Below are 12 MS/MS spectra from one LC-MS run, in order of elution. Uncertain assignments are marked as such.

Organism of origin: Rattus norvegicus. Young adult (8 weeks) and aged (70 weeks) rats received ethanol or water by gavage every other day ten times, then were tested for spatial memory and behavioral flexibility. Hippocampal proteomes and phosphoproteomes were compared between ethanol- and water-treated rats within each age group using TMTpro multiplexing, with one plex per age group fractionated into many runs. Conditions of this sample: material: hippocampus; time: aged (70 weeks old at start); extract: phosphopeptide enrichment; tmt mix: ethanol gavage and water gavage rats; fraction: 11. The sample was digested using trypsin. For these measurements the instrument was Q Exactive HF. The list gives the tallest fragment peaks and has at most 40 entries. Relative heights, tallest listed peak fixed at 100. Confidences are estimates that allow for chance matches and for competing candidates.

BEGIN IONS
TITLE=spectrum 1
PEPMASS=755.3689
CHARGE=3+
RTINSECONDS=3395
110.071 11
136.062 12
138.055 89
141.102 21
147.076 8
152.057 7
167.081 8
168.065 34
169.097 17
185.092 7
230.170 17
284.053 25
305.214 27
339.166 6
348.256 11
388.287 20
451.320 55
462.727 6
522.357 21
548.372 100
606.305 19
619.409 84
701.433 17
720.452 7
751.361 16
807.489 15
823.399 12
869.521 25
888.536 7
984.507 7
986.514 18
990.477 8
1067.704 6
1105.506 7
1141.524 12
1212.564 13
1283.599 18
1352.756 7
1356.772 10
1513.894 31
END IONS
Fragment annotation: y1 +K(tmtpro) at 451.320, y2 +P at 548.372, y5 +ATS at 807.489, b3 +(tmtpro)-EGD at 606.305, intact tag at 305.214
Peptide: (tmtpro)-EGDGS(ph)ATTDAAPATSPK(tmtpro)
Match confidence: low, 40%
Not ruled out: (tmtpro)-EGDGSATTDAAPATS(ph)PK(tmtpro) [low, 40%]; (tmtpro)-EGDGSATTDAAPAT(ph)SPK(tmtpro) [very low, 5%]
These differ only in where the modification sits.
Source protein: Neuromodulin (Gap43, P07936)
Position in protein: 82-98

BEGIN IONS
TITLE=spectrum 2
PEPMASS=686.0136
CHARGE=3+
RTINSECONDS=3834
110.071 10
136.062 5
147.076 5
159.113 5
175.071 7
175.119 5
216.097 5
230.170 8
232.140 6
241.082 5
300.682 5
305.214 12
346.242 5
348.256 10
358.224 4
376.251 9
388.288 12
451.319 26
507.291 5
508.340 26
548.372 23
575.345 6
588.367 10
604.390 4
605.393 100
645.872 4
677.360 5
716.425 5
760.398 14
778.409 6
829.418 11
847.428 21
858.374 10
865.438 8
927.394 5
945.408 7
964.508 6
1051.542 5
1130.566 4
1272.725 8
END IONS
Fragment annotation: y1 +K(tmtpro) at 451.319, y2 +G at 508.340, y3 +P at 605.393, b1 +(tmtpro)-A at 376.251, b2 +M at 507.291, y3-NH3 at 588.367, y4-NH3 at 716.425, b4-H3PO4 at 677.360, b5-H3PO4 at 778.409, b5-H2O at 858.374, b6-H3PO4 at 865.438, b6-H2O at 945.408, b7-H3PO4 at 964.508, b8-H3PO4 at 1051.542, a1 at 348.256, int(SS-CO) at 147.076, int(SS) at 175.071, int(SQ) at 216.097, intact tag at 305.214
Peptide: (tmtpro)-AMS(ph)TTSVSSSQPGK(tmtpro)
Match confidence: medium, 75%
Not ruled out: (tmtpro)-AMST(ph)TSVSSSQPGK(tmtpro) [very low, 20%]
These differ only in where the modification sits.
Source protein: Drebrin-like protein (Dbnl, Q9JHL4)
Position in protein: 275-288

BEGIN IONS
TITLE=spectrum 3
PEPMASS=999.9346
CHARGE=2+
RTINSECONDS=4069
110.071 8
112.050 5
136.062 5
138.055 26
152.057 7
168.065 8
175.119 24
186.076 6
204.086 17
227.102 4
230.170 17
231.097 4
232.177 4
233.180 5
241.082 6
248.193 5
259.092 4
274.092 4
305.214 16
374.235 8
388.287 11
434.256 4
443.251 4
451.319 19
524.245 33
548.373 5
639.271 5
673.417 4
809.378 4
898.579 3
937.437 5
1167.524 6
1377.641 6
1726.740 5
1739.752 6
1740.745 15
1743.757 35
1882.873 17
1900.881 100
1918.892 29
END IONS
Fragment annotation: y1 +R at 175.119, y4 +FSD at 524.245, y5 +D at 639.271, y7 +AV at 809.378, y8 +Q at 937.437, y10 +TE at 1167.524, b11-H3PO4 at 1377.641, intact tag at 305.214
Peptide: (tmtpro)-S(ph)SGSETEQAVDFSDR
Match confidence: medium, 70%
Not ruled out: (tmtpro)-SSGS(ph)ETEQAVDFSDR [very low, 10%]; (tmtpro)-SS(ph)GSETEQAVDFSDR [very low, 10%]
These differ only in where the modification sits.
Source protein: Histone acetyltransferase KAT7 (Kat7, Q810T5)
Position in protein: 100-114

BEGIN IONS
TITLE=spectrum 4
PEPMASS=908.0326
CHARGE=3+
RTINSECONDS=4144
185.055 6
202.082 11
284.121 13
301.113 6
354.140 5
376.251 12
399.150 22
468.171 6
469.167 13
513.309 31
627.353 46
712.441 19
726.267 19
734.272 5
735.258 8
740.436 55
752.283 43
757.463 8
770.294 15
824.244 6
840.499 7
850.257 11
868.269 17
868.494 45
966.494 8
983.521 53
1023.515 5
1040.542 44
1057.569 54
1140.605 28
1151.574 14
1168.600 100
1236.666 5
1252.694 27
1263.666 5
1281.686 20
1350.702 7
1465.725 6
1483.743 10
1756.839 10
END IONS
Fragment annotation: b1 +(tmtpro)-A at 376.251, b2 +H at 513.309, b3 +N at 627.353, b4 +L at 740.436, b5 +Q at 868.494, b6 +D at 983.521, b7 +G at 1040.542, b8 +Q at 1168.600, b9 +I at 1281.686, b11 +SD at 1483.743, b14 +TGD at 1756.839, y2-H3PO4 at 202.082, y8-H3PO4 at 868.269, b6-NH3 at 966.494, b7-NH3 at 1023.515, b8-NH3 at 1151.574, b9-H2O at 1263.666, b10-H2O at 1350.702, b11-H2O at 1465.725, a4 at 712.441, a5 at 840.499, a8 at 1140.605, int(PGE) at 284.121, int(QDG) at 301.113, int(DPGE) at 399.150
Peptide: (tmtpro)-AHNLQDGQISDTGDPGEDS(ph)TS(ph)N
Match confidence: low, 55%
Not ruled out: (tmtpro)-AHNLQDGQISDTGDPGEDST(ph)S(ph)N [very low, 20%]; (tmtpro)-AHNLQDGQISDTGDPGEDS(ph)T(ph)SN [very low, 15%]
These differ only in where the modification sits.
Source protein: Kinesin-like protein KIF21A (Kif21a, D3ZCG2)
Position in protein: 1651-1672

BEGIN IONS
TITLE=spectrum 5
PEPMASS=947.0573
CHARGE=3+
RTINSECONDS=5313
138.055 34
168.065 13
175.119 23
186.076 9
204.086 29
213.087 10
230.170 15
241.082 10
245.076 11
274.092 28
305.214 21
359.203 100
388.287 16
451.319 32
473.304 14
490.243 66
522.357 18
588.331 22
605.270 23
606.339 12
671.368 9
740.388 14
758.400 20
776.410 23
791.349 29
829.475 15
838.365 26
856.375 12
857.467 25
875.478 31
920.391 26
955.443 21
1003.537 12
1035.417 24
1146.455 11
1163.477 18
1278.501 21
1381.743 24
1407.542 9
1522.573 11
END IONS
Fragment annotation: y1 +R at 175.119, y3 +PS at 359.203, y4 +M at 490.243, y5 +D at 605.270, y6 +W at 791.349, y7 +E at 920.391, y8 +D at 1035.417, y9 +Q at 1163.477, y10 +D at 1278.501, y11 +E at 1407.542, y12 +D at 1522.573, y9-NH3 at 1146.455, b2-H3PO4 at 473.304, b3-H3PO4 at 588.331, b5-H3PO4 at 776.410, b5-H2O at 856.375, b6-H3PO4 at 875.478, b6-H2O at 955.443, b7-H3PO4 at 1003.537, int(DE) at 245.076, intact tag at 305.214
Peptide: (tmtpro)-S(ph)VDTSVQTDDEDQDEWDMPSR
Match confidence: low, 60%
Not ruled out: (tmtpro)-SVDT(ph)SVQTDDEDQDEWDMPSR [very low, 30%]; (tmtpro)-SVDTS(ph)VQTDDEDQDEWDMPSR [very low, 5%]
These differ only in where the modification sits.
Source protein: Protein piccolo (Pclo, Q9JKS6)
Position in protein: 3412-3432

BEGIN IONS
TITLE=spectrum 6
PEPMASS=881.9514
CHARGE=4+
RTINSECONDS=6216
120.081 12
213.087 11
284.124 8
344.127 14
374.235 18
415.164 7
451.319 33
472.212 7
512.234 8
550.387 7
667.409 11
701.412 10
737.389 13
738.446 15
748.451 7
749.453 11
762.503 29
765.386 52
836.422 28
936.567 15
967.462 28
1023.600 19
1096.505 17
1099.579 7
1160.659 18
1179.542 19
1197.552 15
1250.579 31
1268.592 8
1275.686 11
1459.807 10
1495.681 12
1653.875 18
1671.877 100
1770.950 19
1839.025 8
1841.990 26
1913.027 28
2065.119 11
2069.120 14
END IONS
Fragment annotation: y1 +K(tmtpro) at 451.319, y4 +PTL at 762.503, y6 +SS at 936.567, y7 +S at 1023.600, y8 +H at 1160.659, y9 +D at 1275.686, y11 +AL at 1459.807, y13 +PD at 1671.877, y14 +V at 1770.950, y15 +A at 1841.990, y16 +A at 1913.027, y18 +GV at 2069.120, b1 +(tmtpro)-S(ph) at 472.212, b4 +PPV at 765.386, b5 +A at 836.422, b6 +M at 967.462, b7 +E at 1096.505, b8 +T at 1197.552, b9 +A at 1268.592, y13-H2O at 1653.875, b4-H3PO4 at 667.409, b5-H3PO4 at 738.446, b8-H3PO4 at 1099.579, b8-H2O at 1179.542, b9-H2O at 1250.579, b12-H2O at 1495.681, a4 at 737.389, int(PD) at 213.087, int(PDA) at 284.124, int(PDALD) at 512.234
Peptide: (tmtpro)-S(ph)PPVAMETASTGVAAVPDALDHSSSPTLK(tmtpro)
Match confidence: high, 99%
Not ruled out: none in contention
PTMs: a TMTpro tag on the N-terminus, phosphorylation on S1 and a TMTpro tag on K29
Chemical formula: C137[13C]14H249N34[15N]4O53PS
Error: -0.0 ppm
Explained intensity: 86%
Source protein: Reticulon-1 (Rtn1, Q64548)
Position in protein: 68-96

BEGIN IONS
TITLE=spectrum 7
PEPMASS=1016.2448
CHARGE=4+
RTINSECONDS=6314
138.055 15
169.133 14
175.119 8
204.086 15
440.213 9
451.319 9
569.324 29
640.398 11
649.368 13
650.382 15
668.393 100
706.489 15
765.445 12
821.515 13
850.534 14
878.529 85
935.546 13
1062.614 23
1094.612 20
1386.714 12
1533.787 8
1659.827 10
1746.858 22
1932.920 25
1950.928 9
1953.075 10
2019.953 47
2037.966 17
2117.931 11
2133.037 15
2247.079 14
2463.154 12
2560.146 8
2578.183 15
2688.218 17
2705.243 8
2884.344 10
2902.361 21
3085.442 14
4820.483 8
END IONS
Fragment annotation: y1 +R at 175.119, y3 +K(tmtpro)V at 706.489, y4 +D at 821.515, y7 +GTD at 1094.612, y9 +YE at 1386.714, y10 +F at 1533.787, y16 at 2117.931, b2 +(tmtpro)-YT at 569.324, b3 +V at 668.393, b4 +P at 765.445, b5 +L at 878.529, b7 +PS at 1062.614, y12-H3PO4 at 1659.827, y13-H3PO4 at 1746.858, y15-H3PO4 at 1932.920, y16-H3PO4 at 2019.953, y17-H3PO4 at 2133.037, y18-H3PO4 at 2247.079, y20-H3PO4 at 2463.154, y21-H3PO4 at 2578.183, y24-H3PO4 at 2902.361, b3-H2O at 650.382, a3 at 640.398, a5 at 850.534, int(PVQD) at 440.213
Peptide: (tmtpro)-YTVPLPSPVQDSENLSGESGS(ph)FYEGTDDK(tmtpro)VR
Match confidence: fairly high, 85%
Not ruled out: (tmtpro)-YTVPLPSPVQDSENLSGES(ph)GSFYEGTDDK(tmtpro)VR [very low, 10%]
These differ only in where the modification sits.
PTMs: a TMTpro tag on the N-terminus, phosphorylation on S21 and a TMTpro tag on K29
Chemical formula: C162[13C]14H272N39[15N]4O64P
Error: +1.5 ppm
Explained intensity: 76%
Source protein: Microtubule-associated protein 2 (Map2, P15146)
Position in protein: 878-908

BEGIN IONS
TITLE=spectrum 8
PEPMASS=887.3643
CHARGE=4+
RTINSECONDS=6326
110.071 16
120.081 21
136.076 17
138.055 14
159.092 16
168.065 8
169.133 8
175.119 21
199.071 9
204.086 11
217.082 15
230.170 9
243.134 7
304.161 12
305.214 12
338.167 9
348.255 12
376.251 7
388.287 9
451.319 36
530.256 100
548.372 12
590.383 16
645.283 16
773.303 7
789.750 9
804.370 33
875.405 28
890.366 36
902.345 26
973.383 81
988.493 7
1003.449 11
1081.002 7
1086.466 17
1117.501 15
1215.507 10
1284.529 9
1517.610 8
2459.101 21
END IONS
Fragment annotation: y1 +R at 175.119, y2 +E at 304.161, y4 +PE at 530.256, y5 +D at 645.283, y7 +NM at 890.366, y8 +L at 1003.449, y9 +N at 1117.501, b1 +(tmtpro)-A at 376.251, b4 +S(ph)DD at 773.303, b5 +E at 902.345, b6 +A at 973.383, b7 +L at 1086.466, b8 +E at 1215.507, y13-H2O at 1517.610, b5-H3PO4 at 804.370, b6-H3PO4 at 875.405, b7-H3PO4 at 988.493, b9-H3PO4 at 1284.529, a1 at 348.255, int(SE-H2O) at 199.071, int(SE) at 217.082, int(LE) at 243.134, intact tag at 305.214
Peptide: (tmtpro)-AS(ph)DDEALES(ph)EASIGTADSSENLNMDPEER
Match confidence: very low, 30%
Not ruled out: (tmtpro)-AS(ph)DDEALESEASIGTADS(ph)SENLNMDPEER [very low, 30%]; (tmtpro)-AS(ph)DDEALESEASIGTADSS(ph)ENLNMDPEER [very low, 20%]; (tmtpro)-AS(ph)DDEALESEAS(ph)IGTADSSENLNMDPEER [very low, 10%]
These differ only in where the modification sits.
Source protein: Unconventional myosin-IXa (Myo9a, Q9Z1N3)
Position in protein: 2447-2475

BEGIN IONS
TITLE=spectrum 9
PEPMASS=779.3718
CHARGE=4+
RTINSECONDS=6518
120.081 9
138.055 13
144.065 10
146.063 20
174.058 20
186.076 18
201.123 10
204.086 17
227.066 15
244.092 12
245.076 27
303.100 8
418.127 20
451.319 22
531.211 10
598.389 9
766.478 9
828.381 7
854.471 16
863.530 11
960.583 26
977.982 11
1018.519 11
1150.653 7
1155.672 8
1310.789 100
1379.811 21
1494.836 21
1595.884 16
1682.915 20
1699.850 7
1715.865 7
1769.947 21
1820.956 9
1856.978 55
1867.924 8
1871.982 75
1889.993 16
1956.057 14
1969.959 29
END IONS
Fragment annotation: y1 +K(tmtpro) at 451.319, y2 +F at 598.389, y4 +PA at 766.478, y5 +P at 863.530, y6 +P at 960.583, y9 +PPR at 1310.789, y14 at 1867.924, y15^2 +S at 977.982, b1 +(ac)-M at 174.058, b2 +E at 303.100, b3 +D at 418.127, b4 +I at 531.211, y10-H3PO4 at 1379.811, y11-H3PO4 at 1494.836, y12-H3PO4 at 1595.884, y13-H3PO4 at 1682.915, y14-H3PO4 at 1769.947, y15-H3PO4 at 1856.978, y16-H3PO4 at 1956.057, y16-H2O^2 at 1018.519, a1 at 146.063, int(SL) at 201.123, int(ED-H2O) at 227.066, int(DQ) at 244.092, int(ED) at 245.076, immonium F at 120.081
Peptide: (ac)-MEDIDQSSLVSSSTDS(ph)PPRPPPAFK(tmtpro)
Match confidence: fairly high, 90%
Not ruled out: none in contention
PTMs: acetylation on the N-terminus, phosphorylation on S16 and a TMTpro tag on K25
Chemical formula: C125[13C]7H210N31[15N]2O49PS
Error: -0.3 ppm
Explained intensity: 69%
Source protein: Reticulon-4 (Rtn4, Q9JK11)
Position in protein: 1-25

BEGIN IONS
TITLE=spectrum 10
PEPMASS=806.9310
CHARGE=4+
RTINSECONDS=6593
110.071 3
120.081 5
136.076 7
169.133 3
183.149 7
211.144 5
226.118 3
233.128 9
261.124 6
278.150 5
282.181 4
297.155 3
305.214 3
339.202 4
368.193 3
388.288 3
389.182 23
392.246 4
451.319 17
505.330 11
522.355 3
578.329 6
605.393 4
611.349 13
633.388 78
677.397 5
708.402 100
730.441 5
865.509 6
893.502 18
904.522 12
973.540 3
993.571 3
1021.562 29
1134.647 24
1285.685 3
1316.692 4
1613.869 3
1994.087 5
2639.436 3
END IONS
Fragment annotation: y1 +K(tmtpro) at 451.319, y2 +C(cam) at 611.349, y3 +P at 708.402, y5 +PV at 904.522, b1 +(tmtpro)-S at 392.246, b2 +I at 505.330, b3 +Q at 633.388, b4 +P at 730.441, b5 +Y at 893.502, b6 +Q at 1021.562, b7 +I at 1134.647, y6-H3PO4 at 973.540, y9-H3PO4 at 1316.692, a3 at 605.393, a5 at 865.509, a6 at 993.571, int(IP-CO) at 183.149, int(IP) at 211.144, int(QP) at 226.118, int(PY-CO) at 233.128, int(PY) at 261.124, int(PLA) at 282.181, int(AGPA) at 297.155, int(IQP) at 339.202, int(QPY) at 389.182, immonium Y at 136.076, intact tag at 305.214
Peptide: (tmtpro)-SIQPYQIPLAGPAAVTNQS(ph)PVPC(cam)K(tmtpro)
Match confidence: fairly high, 95%
Not ruled out: none in contention
PTMs: a TMTpro tag on the N-terminus, phosphorylation on S19, carbamidomethylation on C23 and a TMTpro tag on K24
Chemical formula: C129[13C]14H233N32[15N]4O43PS
Error: -0.4 ppm
Explained intensity: 89%
Source protein: Regulator of MON1-CCZ1 complex (Rmc1, Q5PPI8)
Position in protein: 311-334

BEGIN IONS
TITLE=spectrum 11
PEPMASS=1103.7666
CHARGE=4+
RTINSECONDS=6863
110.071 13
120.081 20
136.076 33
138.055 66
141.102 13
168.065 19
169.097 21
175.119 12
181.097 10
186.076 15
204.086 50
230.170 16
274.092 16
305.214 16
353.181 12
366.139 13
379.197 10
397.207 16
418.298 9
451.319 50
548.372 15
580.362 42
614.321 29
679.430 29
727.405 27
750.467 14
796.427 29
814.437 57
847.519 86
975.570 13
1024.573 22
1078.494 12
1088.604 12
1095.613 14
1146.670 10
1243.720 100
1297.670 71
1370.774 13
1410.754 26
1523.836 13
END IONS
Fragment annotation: y1 +K(tmtpro) at 451.319, y2 +E at 580.362, y3 +V at 679.430, y4 +A at 750.467, y5 +P at 847.519, y8 +PTT at 1146.670, y9 +P at 1243.720, b3 +(tmtpro)-GHD at 614.321, b4 +L at 727.405, b5 +S at 814.437, b7 +PL at 1024.573, b8 +A at 1095.613, b10 +SD at 1297.670, b11 +I at 1410.754, b12 +L at 1523.836, b5-H2O at 796.427, int(PA-CO) at 141.102, int(PA) at 169.097, int(PPTT) at 397.207, immonium H at 110.071, immonium Y at 136.076, intact tag at 305.214
Peptide: (tmtpro)-GHDLSPLASDILTNTS(ph)GS(ph)MDEGDDYLPPTTPAVEK(tmtpro)
Match confidence: very low, 25%
Not ruled out: (tmtpro)-GHDLSPLASDILTNT(ph)SGS(ph)MDEGDDYLPPTTPAVEK(tmtpro) [very low, 10%]; (tmtpro)-GHDLSPLASDILTNT(ph)S(ph)GSMDEGDDYLPPTTPAVEK(tmtpro) [very low, 10%]; (tmtpro)-GHDLSPLASDILT(ph)NTS(ph)GSMDEGDDYLPPTTPAVEK(tmtpro) [very low, 10%]
These differ only in where the modification sits.

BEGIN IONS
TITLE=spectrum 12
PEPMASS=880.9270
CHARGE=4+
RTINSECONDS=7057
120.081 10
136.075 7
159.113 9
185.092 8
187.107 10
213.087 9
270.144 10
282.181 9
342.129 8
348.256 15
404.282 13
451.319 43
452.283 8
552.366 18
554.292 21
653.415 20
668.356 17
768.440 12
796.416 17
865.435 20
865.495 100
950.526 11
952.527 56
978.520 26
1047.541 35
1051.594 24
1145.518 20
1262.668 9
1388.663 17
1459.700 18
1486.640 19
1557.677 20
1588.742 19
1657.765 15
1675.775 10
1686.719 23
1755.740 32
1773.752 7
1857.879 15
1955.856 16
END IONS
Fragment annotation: y1 +K(tmtpro) at 451.319, y2 +T at 552.366, y3 +T at 653.415, y4 +D at 768.440, y5 +P at 865.495, y6 +S at 952.527, y7 +V at 1051.594, b1 +(tmtpro)-F at 452.283, b3 +TD at 668.356, b4 +Q at 796.416, b5-H3PO4 at 865.435, b6-H3PO4 at 978.520, b7-H3PO4 at 1145.518, b10-H3PO4 at 1486.640, b11-H3PO4 at 1557.677, b12-H3PO4 at 1686.719, b13-H3PO4 at 1773.752, int(SV-CO) at 159.113, int(SP) at 185.092, int(SV) at 187.107, int(PD) at 213.087, int(PED) at 342.129, immonium F at 120.081
Peptide: (tmtpro)-FTDQS(ph)LS(ph)PEDAESLSVLSVVSPDTTK(tmtpro)
Match confidence: high, 99%
Not ruled out: none in contention
PTMs: a TMTpro tag on the N-terminus, phosphorylation on S5, phosphorylation on S7 and a TMTpro tag on K26
Chemical formula: C134[13C]14H242N30[15N]4O59P2
Error: -0.5 ppm
Explained intensity: 65%